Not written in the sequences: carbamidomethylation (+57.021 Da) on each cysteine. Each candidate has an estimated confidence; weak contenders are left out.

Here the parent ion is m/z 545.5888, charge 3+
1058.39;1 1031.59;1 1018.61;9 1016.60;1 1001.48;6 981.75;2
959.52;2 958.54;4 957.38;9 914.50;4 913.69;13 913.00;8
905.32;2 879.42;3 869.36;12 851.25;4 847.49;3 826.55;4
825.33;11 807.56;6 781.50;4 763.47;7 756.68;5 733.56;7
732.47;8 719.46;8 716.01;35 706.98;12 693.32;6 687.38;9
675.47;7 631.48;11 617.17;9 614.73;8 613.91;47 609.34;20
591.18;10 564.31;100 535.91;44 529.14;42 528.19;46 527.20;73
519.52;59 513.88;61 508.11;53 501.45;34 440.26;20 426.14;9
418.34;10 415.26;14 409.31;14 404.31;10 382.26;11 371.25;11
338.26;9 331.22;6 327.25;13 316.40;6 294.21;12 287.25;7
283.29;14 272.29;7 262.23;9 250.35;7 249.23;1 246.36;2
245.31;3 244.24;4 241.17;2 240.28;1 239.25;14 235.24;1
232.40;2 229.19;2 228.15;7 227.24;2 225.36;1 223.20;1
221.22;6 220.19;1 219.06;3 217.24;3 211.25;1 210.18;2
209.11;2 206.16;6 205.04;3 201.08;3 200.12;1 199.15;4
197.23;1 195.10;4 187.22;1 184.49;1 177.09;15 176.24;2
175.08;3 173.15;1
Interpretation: GFGFVTFM[Oxidation]DQAGVDK (99%)
Elemental formula: C74H107N17O23S | Calculated monoisotopic mass: 1633.7446 Da | Precursor mass error: -0.0 ppm | Backbone bonds with an ion: 8 of 14 | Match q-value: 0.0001 | Measured neutral mass: 1633.745 Da | Stretches of unproven order: G1-F2, G3-F4, Q10-A11, G12-K15
Marked peaks: 177.09: a(2) | 205.04: b(2) | 262.23: y(2) or b(3) | 409.31: b(4) | 418.34: y(4) | 440.26: y(8)++ | 508.11: b(5) | 513.88: y(9)++ | 564.31: y(10)++ | 591.18: b(6)-H2O | 609.34: b(6) or b(11)++ | 613.91: y(11)++ | 617.17: y(6) | 687.38: y(12)++ or b(13)++ | 706.98: y(13)-H2O++ | 716.01: y(13)++ | 732.47: y(7) | 879.42: y(8) | 1018.61: b(9)

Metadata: Sample organism: Xenopus laevis. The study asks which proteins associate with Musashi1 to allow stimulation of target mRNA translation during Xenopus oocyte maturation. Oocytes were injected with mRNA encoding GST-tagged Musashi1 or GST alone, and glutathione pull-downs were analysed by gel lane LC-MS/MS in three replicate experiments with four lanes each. Sample conditions: material: oocytes; extract: glutathione pull-down, in-gel tryptic digest. Proteolysis: trypsin. The data come from LTQ Orbitrap Velos. The fragment scans are low resolution (about ±0.5 m/z).